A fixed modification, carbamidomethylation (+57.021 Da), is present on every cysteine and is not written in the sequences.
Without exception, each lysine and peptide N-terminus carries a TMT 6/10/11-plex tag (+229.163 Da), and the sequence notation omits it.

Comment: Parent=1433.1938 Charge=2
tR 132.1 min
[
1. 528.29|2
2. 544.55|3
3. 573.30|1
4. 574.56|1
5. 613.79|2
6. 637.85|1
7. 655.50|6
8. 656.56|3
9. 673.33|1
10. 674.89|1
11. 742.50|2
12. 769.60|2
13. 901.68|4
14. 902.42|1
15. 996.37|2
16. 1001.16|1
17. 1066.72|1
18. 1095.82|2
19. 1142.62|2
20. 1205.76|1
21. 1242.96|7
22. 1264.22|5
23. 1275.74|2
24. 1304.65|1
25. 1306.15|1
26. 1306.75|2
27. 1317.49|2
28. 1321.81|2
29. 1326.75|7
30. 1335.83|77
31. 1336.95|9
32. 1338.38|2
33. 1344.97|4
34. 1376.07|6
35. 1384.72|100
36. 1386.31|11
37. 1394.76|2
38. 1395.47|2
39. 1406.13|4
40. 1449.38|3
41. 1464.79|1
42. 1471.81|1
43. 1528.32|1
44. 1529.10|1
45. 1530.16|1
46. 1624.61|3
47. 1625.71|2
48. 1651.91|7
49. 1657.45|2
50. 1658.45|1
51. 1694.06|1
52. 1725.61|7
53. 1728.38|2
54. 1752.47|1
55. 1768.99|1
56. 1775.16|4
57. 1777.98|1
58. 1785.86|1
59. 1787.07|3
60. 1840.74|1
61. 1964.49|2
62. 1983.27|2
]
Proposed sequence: GSAEGS(ph)S(ph)DEEGKLVIDEPAK [toss-up, 40%]; else GS(ph)AEGSS(ph)DEEGKLVIDEPAK [long shot, 25%]; else GS(ph)AEGS(ph)SDEEGKLVIDEPAK [long shot, 25%]
The site of the modification is ambiguous.
Taxon: Mus musculus
Fragment ions, assuming the first: 544.55 [y3], 655.50 [y4-H2O], 656.56 [y4-H2O M+1], 901.68 [y6]

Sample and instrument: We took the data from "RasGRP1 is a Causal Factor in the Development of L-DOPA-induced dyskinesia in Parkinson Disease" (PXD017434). Taxonomy: Mus musculus. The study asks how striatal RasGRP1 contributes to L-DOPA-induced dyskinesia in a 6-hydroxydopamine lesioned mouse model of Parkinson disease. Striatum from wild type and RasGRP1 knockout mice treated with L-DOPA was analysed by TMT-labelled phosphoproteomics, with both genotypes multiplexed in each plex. Enzyme: trypsin. Acquisition: CID on Orbitrap Fusion. Fragments were measured at unit resolution, so match them within 0.5 m/z.